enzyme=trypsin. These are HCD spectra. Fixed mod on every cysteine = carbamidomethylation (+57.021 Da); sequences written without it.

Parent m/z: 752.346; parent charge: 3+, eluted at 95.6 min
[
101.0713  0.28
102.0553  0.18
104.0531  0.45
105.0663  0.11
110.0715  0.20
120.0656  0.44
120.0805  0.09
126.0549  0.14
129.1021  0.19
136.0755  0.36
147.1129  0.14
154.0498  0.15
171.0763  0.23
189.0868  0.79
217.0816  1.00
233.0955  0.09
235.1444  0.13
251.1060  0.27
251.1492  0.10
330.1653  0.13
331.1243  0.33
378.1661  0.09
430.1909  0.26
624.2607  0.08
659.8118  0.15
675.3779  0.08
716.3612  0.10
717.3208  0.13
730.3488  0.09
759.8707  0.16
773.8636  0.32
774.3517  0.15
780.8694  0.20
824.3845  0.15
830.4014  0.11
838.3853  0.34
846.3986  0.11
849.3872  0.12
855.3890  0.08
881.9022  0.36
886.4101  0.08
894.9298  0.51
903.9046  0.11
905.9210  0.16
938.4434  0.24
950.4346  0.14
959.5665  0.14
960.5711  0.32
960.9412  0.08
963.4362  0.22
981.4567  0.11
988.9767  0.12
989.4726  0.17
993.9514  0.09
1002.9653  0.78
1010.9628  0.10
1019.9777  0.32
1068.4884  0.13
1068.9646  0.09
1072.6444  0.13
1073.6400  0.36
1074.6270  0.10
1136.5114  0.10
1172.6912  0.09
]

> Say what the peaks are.
* 101.07 = Q immonium
* 102.06 = y1-18
* 104.05 = M immonium
* 110.07 = H immonium
* 120.07 = y1
* 189.09 = a2
* 217.08 = b2
* 233.10 = y2-18
* 251.11 = y2
* 330.17 = b3
* 331.12 = int. DSQ
* 759.87 = b13^2
* 774.35 = b7
* 824.38 = b14^2
* 846.40 = y14-18^2
* 881.90 = b15^2
* 905.92 = y15^2
* 938.44 = b16^2
* 963.44 = y16^2
* 993.95 = b17-18^2
* 1002.97 = b17^2
* 1010.96 = y17-18^2
* 1019.98 = y17^2
* 1068.49 = b18^2

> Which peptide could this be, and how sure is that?
SELDTIDSQHRVHEDIEMT
Probability correct: 0.99

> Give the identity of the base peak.
Ion: b2. m/z: 217.0816. Corresponds to the first 2 residues (SE), charge 1+.

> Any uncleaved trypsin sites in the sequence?
1, located after R11.

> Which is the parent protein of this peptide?
Excitatory amino acid transporter 2 (SLC1A2, P43004), residues 499 to 517.